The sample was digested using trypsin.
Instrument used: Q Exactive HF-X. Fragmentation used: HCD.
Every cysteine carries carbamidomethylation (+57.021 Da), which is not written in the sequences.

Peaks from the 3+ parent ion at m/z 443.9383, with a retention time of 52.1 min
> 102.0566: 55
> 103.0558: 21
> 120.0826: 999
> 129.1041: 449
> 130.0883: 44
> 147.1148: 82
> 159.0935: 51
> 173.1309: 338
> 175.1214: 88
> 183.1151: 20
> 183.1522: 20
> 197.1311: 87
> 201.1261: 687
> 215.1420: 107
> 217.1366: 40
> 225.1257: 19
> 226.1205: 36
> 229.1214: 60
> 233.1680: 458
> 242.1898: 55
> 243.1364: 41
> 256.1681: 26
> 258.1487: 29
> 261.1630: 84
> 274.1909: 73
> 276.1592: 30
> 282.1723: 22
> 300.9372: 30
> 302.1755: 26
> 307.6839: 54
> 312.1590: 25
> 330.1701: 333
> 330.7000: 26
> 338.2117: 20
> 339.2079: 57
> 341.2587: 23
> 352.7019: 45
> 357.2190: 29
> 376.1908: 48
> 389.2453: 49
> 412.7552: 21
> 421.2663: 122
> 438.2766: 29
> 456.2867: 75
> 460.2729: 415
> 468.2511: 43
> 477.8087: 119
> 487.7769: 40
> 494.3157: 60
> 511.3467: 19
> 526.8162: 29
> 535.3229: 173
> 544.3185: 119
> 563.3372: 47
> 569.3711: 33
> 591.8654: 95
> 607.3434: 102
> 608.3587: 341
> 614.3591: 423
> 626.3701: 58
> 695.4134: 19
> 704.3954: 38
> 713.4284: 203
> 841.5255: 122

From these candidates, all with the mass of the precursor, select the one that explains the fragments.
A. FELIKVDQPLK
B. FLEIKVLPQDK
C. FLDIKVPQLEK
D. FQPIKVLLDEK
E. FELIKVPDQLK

FLDIKVPQLEK, candidate C.

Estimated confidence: high
Annotation:
* 102.0566 = E immonium
* 120.0826 = F immonium
* 129.1041 = y1-H2O
* 130.0883 = y1-NH3
* 147.1148 = y1
* 197.1311 = int(VP)
* 201.1261 = int(LD-CO)
* 215.1420 = int(LE-CO)
* 225.1257 = int(LE-H2O)
* 226.1205 = int(PQ)
* 229.1214 = int(LD)
* 233.1680 = a2
* 242.1898 = int(IK)
* 243.1364 = int(LE)
* 258.1487 = y2-H2O
* 261.1630 = b2
* 276.1592 = y2
* 307.6839 = y5 2+
* 339.2079 = int(PQL)
* 341.2587 = int(IKV)
* 357.2190 = y6 2+
* 376.1908 = b3
* 389.2453 = y3
* 412.7552 = y7-NH3 2+
* 421.2663 = y7 2+
* 438.2766 = int(VPQL)
* 456.2867 = int(DIKV)
* 468.2511 = int(PQLE)
* 477.8087 = y8 2+
* 535.3229 = y9 2+
* 591.8654 = y10 2+
* 614.3591 = y5
* 695.4134 = y6-H2O
* 713.4284 = y6
* 841.5255 = y7